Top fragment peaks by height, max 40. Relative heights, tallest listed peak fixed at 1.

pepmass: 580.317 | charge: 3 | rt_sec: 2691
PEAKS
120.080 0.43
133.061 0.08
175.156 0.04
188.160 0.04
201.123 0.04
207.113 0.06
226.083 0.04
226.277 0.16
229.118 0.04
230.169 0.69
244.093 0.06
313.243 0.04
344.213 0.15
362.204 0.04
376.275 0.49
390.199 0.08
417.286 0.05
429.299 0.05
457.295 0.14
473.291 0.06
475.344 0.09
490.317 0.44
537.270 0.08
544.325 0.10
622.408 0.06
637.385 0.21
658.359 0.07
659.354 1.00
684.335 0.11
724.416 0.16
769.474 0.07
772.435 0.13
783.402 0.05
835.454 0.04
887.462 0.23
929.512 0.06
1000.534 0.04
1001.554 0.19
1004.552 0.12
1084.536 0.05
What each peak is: 376.275 y1, 490.317 y2, 637.385 y3, 724.416 y4, 344.213 b1, 457.295 b2, 544.325 b3, 659.354 b4, 772.435 b5, 887.462 b6, 473.291 y2-17, 835.454 y5-17, 1084.536 b8-18, 429.299 a2, 201.123 int(LS), 229.118 int(DI), 244.093 int(DQ), 120.080 F immonium, 230.169 whole tag
Peptide candidates:
1. [TMT6plex]-NLSDIDQSFNK[TMT6plex] [very high]
Modified residues: a TMT 6/10/11-plex tag on the N-terminus and a TMT 6/10/11-plex tag on K11 | Monoisotopic mass: 1737.9303 Da | Explained intensity: 74% | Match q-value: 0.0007 | Precursor neutral mass: 1737.929 Da

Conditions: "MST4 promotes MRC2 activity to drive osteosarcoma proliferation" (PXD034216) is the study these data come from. Derived from Homo sapiens. The sample: strain: SaOS-2; material: osteosarcoma cells; tmt mix: MST4 overexpression and empty vector control, three replicates each. The digest was prepared with trypsin. Run on Orbitrap Fusion, fragmented with HCD.